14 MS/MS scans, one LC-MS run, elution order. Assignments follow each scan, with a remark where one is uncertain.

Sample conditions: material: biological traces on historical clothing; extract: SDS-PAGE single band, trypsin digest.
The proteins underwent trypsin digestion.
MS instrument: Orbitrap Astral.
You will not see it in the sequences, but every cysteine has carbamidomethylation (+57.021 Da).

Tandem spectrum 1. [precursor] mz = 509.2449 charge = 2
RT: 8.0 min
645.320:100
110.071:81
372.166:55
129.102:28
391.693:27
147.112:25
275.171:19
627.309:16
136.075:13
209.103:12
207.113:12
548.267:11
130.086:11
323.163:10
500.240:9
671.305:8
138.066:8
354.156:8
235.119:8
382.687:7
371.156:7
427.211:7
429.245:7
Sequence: YAHPGTDGAK via the M+1 peak, 0.99
Fragment annotation: 110.071 = immonium H | 129.102 = y_1-H2O | 130.086 = y_1-NH3 | 136.075 = immonium Y | 147.112 = y_1 | 207.113 = a_2 | 209.103 = int. AH | 235.119 = int. HP | 275.171 = y_3 | 323.163 = y_7(2+) | 354.156 = b_3-H2O | 371.156 = int. PGTD | 372.166 = b_3 | 382.687 = y_8-H2O(2+) | 391.693 = y_8(2+) | 427.211 = y_9(2+) | 548.267 = y_6 | 627.309 = y_7-H2O | 645.320 = y_7

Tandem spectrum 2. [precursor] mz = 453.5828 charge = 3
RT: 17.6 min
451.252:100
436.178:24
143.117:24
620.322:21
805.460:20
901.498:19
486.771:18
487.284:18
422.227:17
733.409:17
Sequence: GGGLTAPALTEKDK via the M+1 peak, 0.90
Fragment annotation: 451.252 = y_8(2+) | 486.771 = y_9(2+) | 620.322 = y_5 | 733.409 = y_6 | 901.498 = y_8

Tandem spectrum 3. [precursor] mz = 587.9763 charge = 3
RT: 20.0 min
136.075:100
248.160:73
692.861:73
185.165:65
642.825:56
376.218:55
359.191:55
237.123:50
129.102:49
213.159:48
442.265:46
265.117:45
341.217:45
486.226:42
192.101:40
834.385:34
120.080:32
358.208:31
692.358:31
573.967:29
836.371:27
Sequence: YTIVIVTHNM[+15.9949]QQAAR via the M+1 peak, 0.90
Fragment annotation: 136.075 = immonium Y | 237.123 = a_2 | 265.117 = b_2 | 486.226 = y_8(2+) | 642.825 = y_11(2+) | 692.358 = y_12(2+) | 692.861 = y_12(2+) M+1 | 834.385 = y_7

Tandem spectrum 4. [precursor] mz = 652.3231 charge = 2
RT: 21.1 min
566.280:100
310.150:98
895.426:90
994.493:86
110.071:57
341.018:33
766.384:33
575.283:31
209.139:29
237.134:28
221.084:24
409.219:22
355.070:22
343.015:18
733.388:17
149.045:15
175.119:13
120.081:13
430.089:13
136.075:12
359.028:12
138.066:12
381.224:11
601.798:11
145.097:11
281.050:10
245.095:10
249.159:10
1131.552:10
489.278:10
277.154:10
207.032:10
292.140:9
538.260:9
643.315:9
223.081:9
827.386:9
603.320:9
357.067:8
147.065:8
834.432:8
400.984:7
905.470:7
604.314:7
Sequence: TAHVEYNSNIR, 0.99
Fragment annotation: 110.071 = immonium H | 136.075 = immonium Y | 145.097 = a_2 | 175.119 = y_1 | 209.139 = int. HV-CO | 237.134 = int. HV | 292.140 = b_3-H2O | 310.150 = b_3 | 381.224 = a_4 | 409.219 = b_4 | 489.278 = y_4 | 538.260 = b_5 | 566.280 = y_9(2+) | 601.798 = y_10(2+) | 603.320 = y_5 | 643.315 = precursor-H2O(2+) | 766.384 = y_6 | 895.426 = y_7 | 994.493 = y_8 | 1131.552 = y_9

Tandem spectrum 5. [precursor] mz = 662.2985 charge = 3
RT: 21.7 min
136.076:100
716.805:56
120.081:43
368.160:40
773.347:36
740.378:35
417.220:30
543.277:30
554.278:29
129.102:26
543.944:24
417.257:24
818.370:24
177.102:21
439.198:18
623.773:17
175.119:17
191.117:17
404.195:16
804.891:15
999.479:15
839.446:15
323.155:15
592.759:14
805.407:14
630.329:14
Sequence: GFYAIGECSCVSVHGANR via the M+1 peak, 0.99
Fragment annotation: 120.081 = immonium F | 136.076 = immonium Y | 175.119 = y_1 | 177.102 = a_2 | 368.160 = b_3 | 417.220 = y_4 | 439.198 = b_4 | 554.278 = y_5 | 623.773 = y_11(2+) | 716.805 = y_13(2+) | 740.378 = y_7 | 773.347 = y_14(2+) | 839.446 = y_8 | 999.479 = y_9

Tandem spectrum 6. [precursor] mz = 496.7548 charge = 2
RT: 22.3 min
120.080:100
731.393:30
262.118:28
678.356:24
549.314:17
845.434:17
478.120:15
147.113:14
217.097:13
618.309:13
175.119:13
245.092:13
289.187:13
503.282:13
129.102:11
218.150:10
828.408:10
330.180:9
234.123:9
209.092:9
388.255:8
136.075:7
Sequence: FNLDDVAAK, 0.99
Fragment annotation: 120.080 = immonium F | 129.102 = y_1-H2O | 147.113 = y_1 | 218.150 = y_2 | 234.123 = a_2 | 245.092 = b_2-NH3 | 262.118 = b_2 | 289.187 = y_3 | 388.255 = y_4 | 503.282 = y_5 | 618.309 = y_6 | 731.393 = y_7 | 828.408 = y_8-NH3 | 845.434 = y_8

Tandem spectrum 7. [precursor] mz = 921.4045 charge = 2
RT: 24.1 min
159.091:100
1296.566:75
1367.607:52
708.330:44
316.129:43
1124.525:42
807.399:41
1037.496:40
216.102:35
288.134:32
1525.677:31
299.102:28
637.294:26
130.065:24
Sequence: WESAAGDSTEVADEFAR via the M+1 peak, 0.99
Fragment annotation: 159.091 = immonium W | 288.134 = a_2 | 316.129 = b_2 | 637.294 = y_5 | 708.330 = y_6 | 807.399 = y_7 | 1037.496 = y_9 | 1124.525 = y_10 | 1296.566 = y_12 | 1367.607 = y_13 | 1525.677 = y_15

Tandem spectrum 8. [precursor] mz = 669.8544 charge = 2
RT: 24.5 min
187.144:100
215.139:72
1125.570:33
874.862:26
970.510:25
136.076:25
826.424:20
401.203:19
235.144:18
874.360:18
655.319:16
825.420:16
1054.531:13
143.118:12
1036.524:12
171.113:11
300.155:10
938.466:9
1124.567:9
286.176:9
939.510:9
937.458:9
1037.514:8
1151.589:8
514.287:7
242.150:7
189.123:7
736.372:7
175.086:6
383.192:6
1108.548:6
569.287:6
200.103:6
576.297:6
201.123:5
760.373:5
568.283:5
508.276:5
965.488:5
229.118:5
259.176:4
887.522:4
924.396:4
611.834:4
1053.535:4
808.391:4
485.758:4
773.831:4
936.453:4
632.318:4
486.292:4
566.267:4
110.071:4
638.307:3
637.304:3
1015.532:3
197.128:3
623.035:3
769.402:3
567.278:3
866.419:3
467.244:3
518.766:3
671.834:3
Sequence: TLADLGLSHAGNVA, 0.99
Fragment annotation: 110.071 = immonium H | 171.113 = y_2-H2O | 187.144 = a_2 | 189.123 = y_2 | 197.128 = b_2-H2O | 201.123 = int. LS | 215.139 = b_2 | 229.118 = int. DL | 286.176 = b_3 | 300.155 = int. LAD | 383.192 = b_4-H2O | 401.203 = b_4 | 486.292 = a_5 | 514.287 = b_5 | 567.278 = b_12-NH3(2+) | 568.283 = y_6 | 637.304 = y_7-H2O | 655.319 = y_7 | 808.391 = y_9-NH3 | 825.420 = y_9 | 1053.535 = y_11 | 1124.567 = y_12

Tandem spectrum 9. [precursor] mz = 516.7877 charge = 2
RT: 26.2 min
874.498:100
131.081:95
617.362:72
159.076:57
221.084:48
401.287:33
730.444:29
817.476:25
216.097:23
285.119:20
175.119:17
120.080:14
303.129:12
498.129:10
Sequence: SAGSITDLLR, 0.99
Fragment annotation: 131.081 = a_2 | 159.076 = b_2 | 175.119 = y_1 | 216.097 = b_3 | 285.119 = b_4-H2O | 303.129 = b_4 | 401.287 = y_3 | 617.362 = y_5 | 730.444 = y_6 | 817.476 = y_7 | 874.498 = y_8

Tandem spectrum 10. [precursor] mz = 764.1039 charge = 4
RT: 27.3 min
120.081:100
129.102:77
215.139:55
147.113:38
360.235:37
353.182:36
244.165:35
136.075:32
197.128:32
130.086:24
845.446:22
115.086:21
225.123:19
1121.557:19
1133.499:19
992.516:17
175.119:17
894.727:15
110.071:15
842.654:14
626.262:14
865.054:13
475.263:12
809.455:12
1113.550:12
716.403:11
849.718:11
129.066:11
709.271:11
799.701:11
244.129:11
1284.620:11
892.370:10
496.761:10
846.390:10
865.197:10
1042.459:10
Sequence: EIQATDKPSFDEDSGFYEFEQLDGKR via the M+2 peak, 0.90
Fragment annotation: 120.081 = immonium F | 136.075 = immonium Y | 175.119 = y_1 | 215.139 = a_2 | 225.123 = b_2-H2O | 244.129 = int. DK | 353.182 = b_3-H2O | 360.235 = y_3 | 475.263 = y_4 | 496.761 = y_8(2+) | 716.403 = y_6 | 845.446 = y_7 | 992.516 = y_8 | 1121.557 = y_9 | 1133.499 = y_19(2+) | 1284.620 = y_10

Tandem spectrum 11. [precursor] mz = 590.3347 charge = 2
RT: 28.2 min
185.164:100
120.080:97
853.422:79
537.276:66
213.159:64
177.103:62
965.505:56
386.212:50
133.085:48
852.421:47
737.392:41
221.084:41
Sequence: VLIDSLGAFSR via the M+2 peak, 0.90
Fragment annotation: 120.080 = immonium F | 185.164 = a_2 | 213.159 = b_2 | 537.276 = y_5 | 737.392 = y_7 | 852.421 = y_8 | 853.422 = y_8 M+1 | 965.505 = y_9

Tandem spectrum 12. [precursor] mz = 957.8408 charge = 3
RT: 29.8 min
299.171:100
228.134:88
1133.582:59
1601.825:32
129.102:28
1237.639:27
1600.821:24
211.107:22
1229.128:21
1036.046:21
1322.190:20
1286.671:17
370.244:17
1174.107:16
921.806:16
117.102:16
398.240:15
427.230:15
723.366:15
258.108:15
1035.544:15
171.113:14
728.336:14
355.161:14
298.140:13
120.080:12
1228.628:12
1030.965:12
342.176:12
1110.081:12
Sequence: VQAVQQFGGNIKPEQLPAELFTEQAK via the M+1 peak, 0.90
Fragment annotation: 120.080 = immonium F | 129.102 = y_1-H2O | 171.113 = int. AV | 211.107 = b_2-NH3 | 228.134 = b_2 | 258.108 = int. EQ | 298.140 = int. PAE | 299.171 = b_3 | 342.176 = int. GGNI | 355.161 = int. PEQ | 370.244 = a_4 | 398.240 = b_4 | 427.230 = int. QAVQ | 723.366 = y_6 | 1035.544 = y_19(2+) | 1036.046 = y_19(2+) M+1 | 1133.582 = y_10 | 1228.628 = y_22-NH3(2+) | 1229.128 = y_22-NH3(2+) M+1 | 1286.671 = y_23(2+) | 1322.190 = y_24(2+) | 1600.821 = y_14 | 1601.825 = y_14 M+1

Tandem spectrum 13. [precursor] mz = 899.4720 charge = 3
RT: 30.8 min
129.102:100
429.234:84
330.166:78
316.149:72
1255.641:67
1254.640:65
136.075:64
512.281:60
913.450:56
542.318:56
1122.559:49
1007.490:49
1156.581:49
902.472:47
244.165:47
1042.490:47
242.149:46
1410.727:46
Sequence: VTDLLVEDGQLTGVVLESGEQLHSR via the M+2 peak, 0.35; VTDLLVDGEQLTGVVLESGEQLHSR via the M+2 peak, 0.30; VTDLLIDDGQLTGVVLESGEQLHSR via the M+2 peak, 0.25
The fragments do not clearly separate these candidates.
Fragment annotation for the leading candidate: 316.149 = b_3 | 330.166 = int. TDL | 429.234 = b_4 | 542.318 = b_5 | 913.450 = y_8 | 1042.490 = y_9 | 1254.640 = y_11 | 1255.641 = y_11 M+1 | 1410.727 = y_13

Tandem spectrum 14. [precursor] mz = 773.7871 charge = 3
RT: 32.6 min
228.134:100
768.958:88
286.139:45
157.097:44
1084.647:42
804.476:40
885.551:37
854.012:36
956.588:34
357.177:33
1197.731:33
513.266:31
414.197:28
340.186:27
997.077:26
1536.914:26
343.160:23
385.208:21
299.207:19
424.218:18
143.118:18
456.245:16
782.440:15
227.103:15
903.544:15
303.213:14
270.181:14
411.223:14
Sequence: VGAVDAVVAPELLQAGALDLIKR via the M+1 peak, 0.99
Fragment annotation: 157.097 = b_2 | 227.103 = int. PE | 228.134 = b_3 | 270.181 = int. AVV | 286.139 = int. AVD | 303.213 = y_2 | 340.186 = int. PEL | 343.160 = int. GAVD | 357.177 = int. AVDA | 385.208 = int. VDAV | 411.223 = int. APEL | 424.218 = b_5-H2O | 513.266 = b_6 | 768.958 = y_14(2+) | 782.440 = b_9 | 804.476 = y_15(2+) | 854.012 = y_16(2+) | 885.551 = y_8 | 903.544 = y_17(2+) | 956.588 = y_9 | 1084.647 = y_10 | 1197.731 = y_11 | 1536.914 = y_14